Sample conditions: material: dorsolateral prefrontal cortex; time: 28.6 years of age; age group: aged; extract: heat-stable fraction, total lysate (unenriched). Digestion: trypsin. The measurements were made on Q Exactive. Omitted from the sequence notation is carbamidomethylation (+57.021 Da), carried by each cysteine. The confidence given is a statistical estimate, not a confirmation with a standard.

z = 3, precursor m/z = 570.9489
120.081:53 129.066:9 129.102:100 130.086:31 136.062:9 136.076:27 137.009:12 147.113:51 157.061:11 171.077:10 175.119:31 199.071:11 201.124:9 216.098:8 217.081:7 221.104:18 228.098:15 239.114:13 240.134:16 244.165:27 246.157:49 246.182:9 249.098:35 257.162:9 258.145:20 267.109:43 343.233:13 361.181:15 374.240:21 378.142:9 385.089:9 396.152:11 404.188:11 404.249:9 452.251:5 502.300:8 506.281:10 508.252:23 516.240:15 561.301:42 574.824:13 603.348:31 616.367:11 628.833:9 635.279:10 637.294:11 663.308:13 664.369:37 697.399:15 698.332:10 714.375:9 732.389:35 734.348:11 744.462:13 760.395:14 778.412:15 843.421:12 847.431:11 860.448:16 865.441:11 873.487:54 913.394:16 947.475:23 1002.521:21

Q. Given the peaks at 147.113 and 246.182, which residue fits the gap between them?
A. With a residue mass of 99.068, valine (V) matches the gap of 99.069.

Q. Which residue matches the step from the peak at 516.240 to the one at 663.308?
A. They sit 147.068 apart, and that matches phenylalanine (F) (residue mass 147.068).

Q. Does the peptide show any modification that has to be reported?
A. No, none to report.

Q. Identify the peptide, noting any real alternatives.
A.
#1 SDKANFTSQETQGAVK, high, 99%

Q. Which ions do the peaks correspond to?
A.
| m/z | ion |
|---|---|
| 120.081 | imm. F |
| 129.102 | y1-H2O |
| 130.086 | y1-NH3 |
| 147.113 | y1 |
| 246.182 | y2 |
| 374.240 | y4 |
| 502.300 | y5 |
| 516.240 | b5 |
| 603.348 | y6 |
| 663.308 | b6 |
| 714.375 | y7-H2O |
| 732.389 | y7 |
| 843.421 | y8-NH3 |
| 860.448 | y8 |
| 947.475 | y9 |

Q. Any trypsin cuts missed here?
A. No cut occurred after K3, so the count is 1.

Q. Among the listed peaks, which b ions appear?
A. b5 and b6.

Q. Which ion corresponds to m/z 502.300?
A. Peak at m/z 502.300, assigned y5: the last 5 residues (QGAVK), charge 1+.